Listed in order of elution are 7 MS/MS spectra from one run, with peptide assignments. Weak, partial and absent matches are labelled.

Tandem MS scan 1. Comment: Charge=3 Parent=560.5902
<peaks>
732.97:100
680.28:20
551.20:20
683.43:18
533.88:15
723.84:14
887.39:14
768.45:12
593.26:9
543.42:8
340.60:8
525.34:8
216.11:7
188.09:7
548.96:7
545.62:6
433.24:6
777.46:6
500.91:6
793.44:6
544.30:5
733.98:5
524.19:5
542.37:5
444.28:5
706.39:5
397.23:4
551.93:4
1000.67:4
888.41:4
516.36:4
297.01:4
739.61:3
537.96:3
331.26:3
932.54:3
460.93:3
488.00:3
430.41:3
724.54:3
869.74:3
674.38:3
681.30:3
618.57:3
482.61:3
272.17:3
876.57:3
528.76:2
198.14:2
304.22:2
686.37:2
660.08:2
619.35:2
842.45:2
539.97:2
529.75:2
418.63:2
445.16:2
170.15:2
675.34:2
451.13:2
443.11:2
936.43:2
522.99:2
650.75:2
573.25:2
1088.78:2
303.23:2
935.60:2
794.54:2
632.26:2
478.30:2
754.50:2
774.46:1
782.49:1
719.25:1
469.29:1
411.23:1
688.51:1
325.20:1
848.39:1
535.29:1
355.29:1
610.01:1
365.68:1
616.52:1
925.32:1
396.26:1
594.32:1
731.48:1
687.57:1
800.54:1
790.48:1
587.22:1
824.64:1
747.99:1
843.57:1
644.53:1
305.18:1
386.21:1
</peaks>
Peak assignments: 304.22 = y2 +ER, 433.24 = y3 +E, 593.26 = y4 +C[Carbamidomethyl], 680.28 = y5 +S, 793.44 = y6 +L, 397.23 = y6^2, 683.43 = y11^2, 732.97 = y12^2 +V, 768.45 = y13^2 +A, 216.11 = b2 +[Carbamidomethyl]-SA, 887.39 = b8, 500.91 = b9^2 +L, 723.84 = y12-18^2, 198.14 = b2-18, 188.09 = a2, 594.32 = y4+i, 681.30 = y5+i, 794.54 = y6+i, 888.41 = b8+i
Putative IDs:
  [Carbamidomethyl]-SAVEKGEELSC[Carbamidomethyl]EER (confidence 0.85)
Molecular formula: C66H110N20O29S | Error: +1.2 ppm | Matched intensity: 50% | Bond coverage: 8 of 13 | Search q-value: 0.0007

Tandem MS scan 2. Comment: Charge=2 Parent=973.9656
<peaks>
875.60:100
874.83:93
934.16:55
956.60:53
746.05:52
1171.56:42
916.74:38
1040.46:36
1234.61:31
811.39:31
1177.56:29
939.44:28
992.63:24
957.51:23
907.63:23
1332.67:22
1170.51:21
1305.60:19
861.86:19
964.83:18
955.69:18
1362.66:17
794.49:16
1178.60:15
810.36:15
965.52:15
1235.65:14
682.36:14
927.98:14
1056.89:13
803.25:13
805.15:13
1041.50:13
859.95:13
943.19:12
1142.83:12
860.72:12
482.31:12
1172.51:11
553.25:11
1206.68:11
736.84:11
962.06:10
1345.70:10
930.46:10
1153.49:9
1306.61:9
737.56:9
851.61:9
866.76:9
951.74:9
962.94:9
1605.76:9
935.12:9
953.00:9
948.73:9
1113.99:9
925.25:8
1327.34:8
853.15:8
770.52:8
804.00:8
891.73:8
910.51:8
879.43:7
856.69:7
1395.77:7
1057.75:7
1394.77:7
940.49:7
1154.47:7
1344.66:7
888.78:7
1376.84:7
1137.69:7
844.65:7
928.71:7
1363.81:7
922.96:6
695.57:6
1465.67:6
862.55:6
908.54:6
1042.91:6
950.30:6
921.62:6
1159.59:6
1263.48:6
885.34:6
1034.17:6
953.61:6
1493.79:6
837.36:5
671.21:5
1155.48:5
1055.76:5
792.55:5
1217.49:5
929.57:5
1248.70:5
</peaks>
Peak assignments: 482.31 = y4, 553.25 = y5 +A, 682.36 = y6 +E, 810.36 = y7 +Q, 939.44 = y8 +E, 1040.46 = y9 +T, 1234.61 = y10 +H[Carbamidomethyl], 1362.66 = y11 +Q, 746.05 = y12^2 +K, 1605.76 = y13 +D, 859.95 = y14^2 +I, 916.74 = y15^2 +I, 1137.69 = b9, 1394.77 = b11 +QE, 1465.67 = b12 +A, 1217.49 = y10-17, 1344.66 = y11-18, 1248.70 = b10-17, 879.43 = a7, 907.63 = b7 or y15-18^2, 940.49 = y8+i, 1041.50 = y9+i, 1235.65 = y10+i, 1363.81 = y11+i, 1395.77 = b11+i
Putative IDs:
  DIIDKQH[Carbamidomethyl]TEQEASYGR (confidence 0.45)
  DIIDK[Carbamidomethyl]QHTEQEASYGR (confidence 0.25)
Positional isomers that this scan does not fully resolve.

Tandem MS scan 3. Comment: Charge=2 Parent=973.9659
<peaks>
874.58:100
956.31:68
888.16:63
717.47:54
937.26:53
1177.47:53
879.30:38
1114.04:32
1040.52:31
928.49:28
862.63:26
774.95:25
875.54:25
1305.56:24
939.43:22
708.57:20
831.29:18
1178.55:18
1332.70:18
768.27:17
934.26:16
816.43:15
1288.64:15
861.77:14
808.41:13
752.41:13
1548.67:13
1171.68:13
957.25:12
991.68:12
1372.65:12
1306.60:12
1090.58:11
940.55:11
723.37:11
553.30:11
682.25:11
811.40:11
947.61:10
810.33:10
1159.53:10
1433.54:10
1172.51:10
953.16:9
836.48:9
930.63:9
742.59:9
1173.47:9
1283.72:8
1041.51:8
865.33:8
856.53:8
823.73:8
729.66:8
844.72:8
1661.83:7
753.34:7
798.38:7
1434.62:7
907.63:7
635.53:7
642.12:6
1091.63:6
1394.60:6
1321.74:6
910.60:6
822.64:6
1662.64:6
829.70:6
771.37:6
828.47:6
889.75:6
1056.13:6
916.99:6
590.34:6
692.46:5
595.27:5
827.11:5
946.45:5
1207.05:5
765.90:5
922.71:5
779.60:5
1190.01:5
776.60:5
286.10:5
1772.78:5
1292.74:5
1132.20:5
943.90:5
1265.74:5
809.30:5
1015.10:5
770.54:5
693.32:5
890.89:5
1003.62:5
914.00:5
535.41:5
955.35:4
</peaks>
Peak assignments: 553.30 = y5, 682.25 = y6 +E, 810.33 = y7 +Q, 939.43 = y8 +E, 1040.52 = y9 +T, 1177.47 = y10 +H, 1305.56 = y11 +Q, 1433.54 = y12 +K, 717.47 = y12^2, 1548.67 = y13 +D, 774.95 = y13^2, 1661.83 = y14 +I, 831.29 = y14^2, 888.16 = y15^2 +I, 286.10 = b2 +[Carbamidomethyl]-DI, 770.54 = b6, 907.63 = b7 +H, 1265.74 = b10 +TEQ, 1394.60 = b11 +E, 1772.78 = b15, 1159.53 = y10-18, 1288.64 = y11-17, 708.57 = y12-18^2, 752.41 = b6-18, 940.55 = y8+i, 1041.51 = y9+i, 1178.55 = y10+i, 1306.60 = y11+i, 1434.62 = y12+i, 1662.64 = y14+i
Putative IDs:
  [Carbamidomethyl]-DIIDKQHTEQEASYGR (confidence 0.75)
  D[Carbamidomethyl]IIDKQHTEQEASYGR (confidence 0.15)
Positional isomers that this scan does not fully resolve.

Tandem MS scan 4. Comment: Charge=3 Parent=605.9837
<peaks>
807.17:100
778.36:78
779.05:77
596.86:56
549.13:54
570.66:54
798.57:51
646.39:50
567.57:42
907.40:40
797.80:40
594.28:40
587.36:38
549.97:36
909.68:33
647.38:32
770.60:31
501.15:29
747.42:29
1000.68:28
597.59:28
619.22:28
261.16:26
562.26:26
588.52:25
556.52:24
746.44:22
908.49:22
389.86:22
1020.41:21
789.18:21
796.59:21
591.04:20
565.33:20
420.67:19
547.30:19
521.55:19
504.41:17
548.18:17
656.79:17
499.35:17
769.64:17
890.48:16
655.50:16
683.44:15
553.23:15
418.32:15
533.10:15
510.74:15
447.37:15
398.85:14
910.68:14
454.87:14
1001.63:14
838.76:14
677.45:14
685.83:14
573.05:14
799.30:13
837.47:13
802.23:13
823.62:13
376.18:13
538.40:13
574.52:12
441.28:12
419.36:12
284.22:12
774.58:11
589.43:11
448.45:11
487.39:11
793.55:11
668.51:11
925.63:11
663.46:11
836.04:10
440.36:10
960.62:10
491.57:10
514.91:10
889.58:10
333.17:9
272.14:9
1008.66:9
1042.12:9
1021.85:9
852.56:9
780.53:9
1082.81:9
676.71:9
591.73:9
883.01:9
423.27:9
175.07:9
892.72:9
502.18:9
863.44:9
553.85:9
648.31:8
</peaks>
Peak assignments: 261.16 = y2 +GK[Carbamidomethyl], 376.18 = y3 +D, 504.41 = y4 +Q, 619.22 = y5 +D, 747.42 = y6 +K, 907.40 = y7 +C[Carbamidomethyl], 1020.41 = y8 +L, 510.74 = y8^2, 567.57 = y9^2 +I, 683.44 = b6, 796.59 = b7 +I, 398.85 = b7^2, 909.68 = b8 +L, 656.79 = b11^2 +C[Carbamidomethyl]KD, 778.36 = b13^2 +QD, 807.17 = b14^2 +G, 908.49 = y7+i, 910.68 = b8+i
Putative IDs:
  QGIREVILC[Carbamidomethyl]KDQDGK[Carbamidomethyl] (confidence 0.50)
  QGIREVILC[Carbamidomethyl]KDQD[Carbamidomethyl]GK (confidence 0.20)
Positional isomers that this scan does not fully resolve.

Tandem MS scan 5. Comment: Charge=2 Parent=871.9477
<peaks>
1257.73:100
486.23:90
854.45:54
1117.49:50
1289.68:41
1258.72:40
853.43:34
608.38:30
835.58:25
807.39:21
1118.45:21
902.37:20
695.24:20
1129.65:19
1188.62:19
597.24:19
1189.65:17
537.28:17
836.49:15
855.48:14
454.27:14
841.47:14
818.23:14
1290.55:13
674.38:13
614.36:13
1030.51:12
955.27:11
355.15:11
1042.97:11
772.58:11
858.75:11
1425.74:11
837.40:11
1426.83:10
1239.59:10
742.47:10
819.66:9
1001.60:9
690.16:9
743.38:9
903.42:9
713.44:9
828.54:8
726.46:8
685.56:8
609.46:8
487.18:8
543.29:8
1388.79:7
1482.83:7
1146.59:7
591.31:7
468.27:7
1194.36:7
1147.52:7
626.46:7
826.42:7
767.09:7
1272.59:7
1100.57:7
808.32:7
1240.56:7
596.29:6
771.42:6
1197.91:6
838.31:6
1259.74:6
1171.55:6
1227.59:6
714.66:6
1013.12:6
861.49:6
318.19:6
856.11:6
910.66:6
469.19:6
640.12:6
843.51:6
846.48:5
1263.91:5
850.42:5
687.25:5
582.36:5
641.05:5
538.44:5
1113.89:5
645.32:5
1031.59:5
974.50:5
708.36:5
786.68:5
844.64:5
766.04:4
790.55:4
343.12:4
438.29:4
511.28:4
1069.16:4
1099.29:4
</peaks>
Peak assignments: 318.19 = y3 +GNK, 486.23 = y5 +PA, 614.36 = y6 +Q, 742.47 = y7 +Q, 902.37 = y8 +C[Carbamidomethyl], 1030.51 = y9 +Q, 1117.49 = y10 +S, 1188.62 = y11 +A, 1289.68 = y12 +T, 645.32 = y12^2, 1388.79 = y13 +V, 355.15 = b3 +[Carbamidomethyl]-ALL, 454.27 = b4 +V, 626.46 = b6 +TA, 713.44 = b7 +S, 841.47 = b8 +Q, 1001.60 = b9 +C[Carbamidomethyl], 1129.65 = b10 +Q, 1257.73 = b11 +Q, 1425.74 = b13 +PA, 1482.83 = b14 +G, 468.27 = y5-18, 596.29 = y6-18, 597.24 = y6-17, 1171.55 = y11-17, 1272.59 = y12-17, 537.28 = b5-18, 608.38 = b6-18, 1239.59 = b11-18, 487.18 = y5+i, 538.44 = b5-18+i, 609.46 = b6-18+i, 903.42 = y8+i, 1031.59 = y9+i, 1118.45 = y10+i, 1189.65 = y11+i, 1258.72 = b11+i, 1290.55 = y12+i, 1426.83 = b13+i
Putative IDs:
  [Carbamidomethyl]-ALLVTASQC[Carbamidomethyl]QQPAGNK (confidence 0.55)

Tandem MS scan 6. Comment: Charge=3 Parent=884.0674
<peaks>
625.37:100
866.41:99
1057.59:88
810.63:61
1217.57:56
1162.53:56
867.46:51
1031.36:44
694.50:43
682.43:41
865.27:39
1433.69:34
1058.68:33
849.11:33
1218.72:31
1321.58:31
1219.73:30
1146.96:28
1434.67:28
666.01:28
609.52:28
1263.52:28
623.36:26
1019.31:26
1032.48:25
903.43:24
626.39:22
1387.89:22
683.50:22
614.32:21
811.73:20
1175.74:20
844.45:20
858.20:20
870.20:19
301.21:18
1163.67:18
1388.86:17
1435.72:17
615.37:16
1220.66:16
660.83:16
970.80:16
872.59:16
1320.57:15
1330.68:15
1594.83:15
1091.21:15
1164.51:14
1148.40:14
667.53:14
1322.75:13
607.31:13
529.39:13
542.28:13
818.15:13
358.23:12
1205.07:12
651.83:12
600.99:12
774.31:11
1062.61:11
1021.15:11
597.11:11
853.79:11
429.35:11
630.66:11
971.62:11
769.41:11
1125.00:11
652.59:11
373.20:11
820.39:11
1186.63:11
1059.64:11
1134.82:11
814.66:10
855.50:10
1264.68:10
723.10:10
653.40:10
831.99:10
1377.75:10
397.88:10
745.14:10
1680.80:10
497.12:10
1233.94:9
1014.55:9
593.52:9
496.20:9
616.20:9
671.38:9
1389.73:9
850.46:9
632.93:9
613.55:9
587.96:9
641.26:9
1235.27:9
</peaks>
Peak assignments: nothing assigned
Putative IDs: no reliable match

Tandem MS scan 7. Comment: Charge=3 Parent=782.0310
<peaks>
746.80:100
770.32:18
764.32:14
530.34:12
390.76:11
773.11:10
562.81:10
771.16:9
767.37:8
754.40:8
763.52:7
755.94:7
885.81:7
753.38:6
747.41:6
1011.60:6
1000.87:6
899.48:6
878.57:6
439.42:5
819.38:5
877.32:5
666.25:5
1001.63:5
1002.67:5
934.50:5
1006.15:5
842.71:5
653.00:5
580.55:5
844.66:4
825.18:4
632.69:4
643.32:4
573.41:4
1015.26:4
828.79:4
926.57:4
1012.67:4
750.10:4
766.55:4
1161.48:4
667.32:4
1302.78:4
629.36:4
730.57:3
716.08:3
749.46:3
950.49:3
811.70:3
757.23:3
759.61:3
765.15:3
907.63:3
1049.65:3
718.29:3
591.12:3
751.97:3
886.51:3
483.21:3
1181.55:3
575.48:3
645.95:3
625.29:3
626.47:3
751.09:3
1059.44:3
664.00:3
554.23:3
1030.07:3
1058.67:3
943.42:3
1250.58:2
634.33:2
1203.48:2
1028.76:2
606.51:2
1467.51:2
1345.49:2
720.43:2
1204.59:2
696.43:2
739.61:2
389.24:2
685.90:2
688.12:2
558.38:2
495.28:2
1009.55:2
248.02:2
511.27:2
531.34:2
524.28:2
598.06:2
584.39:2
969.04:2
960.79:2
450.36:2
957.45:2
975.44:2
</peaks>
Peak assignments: 530.34 = y5, 643.32 = y6 +I, 390.76 = y7^2 +H, 562.81 = y10^2 +C[Carbamidomethyl]SP, 664.00 = y12^2 +SD, 764.32 = y14^2 +TV, 1467.51 = b12, 943.42 = b16^2, 531.34 = y5+i
Putative IDs:
  [Carbamidomethyl]-QMEKDETVSDC[Carbamidomethyl]SPHIANIGR (confidence 0.40)
  QMEK[Carbamidomethyl]DETVSDC[Carbamidomethyl]SPHIANIGR (confidence 0.20)
  QM[Carbamidomethyl]EKDETVSDC[Carbamidomethyl]SPHIANIGR (confidence 0.05)
Positional isomers that this scan does not fully resolve.

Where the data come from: Sample origin: Canis lupus familiaris. Conditions of this sample: strain: MDCK; material: extracellular vesicles from conditioned medium; medium: MEM with 5% exosome-depleted FBS; extract: ultracentrifugation pellet, tryptic digest. Protease: trypsin. Instrument | LTQ Orbitrap Elite. Fragment masses are of low resolution, good to about 0.5 m/z.